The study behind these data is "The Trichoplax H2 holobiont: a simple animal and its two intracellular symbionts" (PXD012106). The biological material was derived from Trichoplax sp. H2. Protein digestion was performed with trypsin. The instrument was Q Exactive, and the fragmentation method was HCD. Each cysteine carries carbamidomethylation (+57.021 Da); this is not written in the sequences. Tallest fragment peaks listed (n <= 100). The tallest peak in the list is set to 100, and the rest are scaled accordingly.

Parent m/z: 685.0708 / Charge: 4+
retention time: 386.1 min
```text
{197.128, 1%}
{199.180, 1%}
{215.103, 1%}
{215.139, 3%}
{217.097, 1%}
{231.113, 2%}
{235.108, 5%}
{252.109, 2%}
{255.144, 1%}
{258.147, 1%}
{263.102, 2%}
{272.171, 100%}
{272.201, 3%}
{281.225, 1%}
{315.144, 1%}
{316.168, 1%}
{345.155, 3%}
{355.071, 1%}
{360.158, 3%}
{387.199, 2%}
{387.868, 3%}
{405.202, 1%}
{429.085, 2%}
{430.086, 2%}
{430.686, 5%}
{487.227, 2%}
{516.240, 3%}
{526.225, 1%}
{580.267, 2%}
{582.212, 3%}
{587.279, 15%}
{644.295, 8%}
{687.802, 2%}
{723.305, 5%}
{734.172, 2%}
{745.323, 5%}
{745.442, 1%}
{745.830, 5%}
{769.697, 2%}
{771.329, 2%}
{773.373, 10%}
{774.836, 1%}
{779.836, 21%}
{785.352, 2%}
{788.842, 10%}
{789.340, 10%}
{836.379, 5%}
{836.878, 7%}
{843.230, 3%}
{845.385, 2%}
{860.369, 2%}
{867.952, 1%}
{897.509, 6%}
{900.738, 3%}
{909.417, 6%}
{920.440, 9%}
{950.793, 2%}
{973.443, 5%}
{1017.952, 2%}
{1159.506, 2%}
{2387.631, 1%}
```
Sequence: HNDDIQHIWQSDSIQFSVAEDPR
Confidence: 99%
PTMs: none | Monoisotopic mass: 2736.2528 Da | Intensity explained: 81% | Bonds covered: 16 of 22 | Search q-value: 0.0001 | Protein: Histidine kinase/HSP90-like ATPase domain-containing protein (TRIADDRAFT_64388, B3SC78) | Residues: 199-221 | Neutral mass: 2736.254 Da | Order taken from the database: H1-N2, D3-Q6, S17-V18, P22-R23
Identified fragments: y(2) 272.171, y(3) 387.199, y(4) 516.240, y(5) 587.279, y(7) 773.373, y(8) 920.440, b(2) 252.109, b(6) 723.305, b(7) 860.369, b(7)^2+ 430.686, b(8) 973.443, b(8)^2+ 487.227, b(9) 1159.506, b(9)^2+ 580.267, b(10)^2+ 644.295, b(11)^2+ 687.802, b(12)^2+ 745.323, b(13)^2+ 788.842, b(13)^3+ 526.225, b(14)^2+ 845.385, b(15)^2+ 909.417, y(2)-NH3 255.144, b(13)-H2O^2+ 779.836, b(14)-H2O^2+ 836.379, b(14)-NH3^2+ 836.878, b(17)-NH3^2+ 1017.952, internal-FS-H2O 217.097, internal-FS 235.108, internal-WQ 315.144, b(12)^2+ iso1 745.830, b(13)^2+ iso1 789.340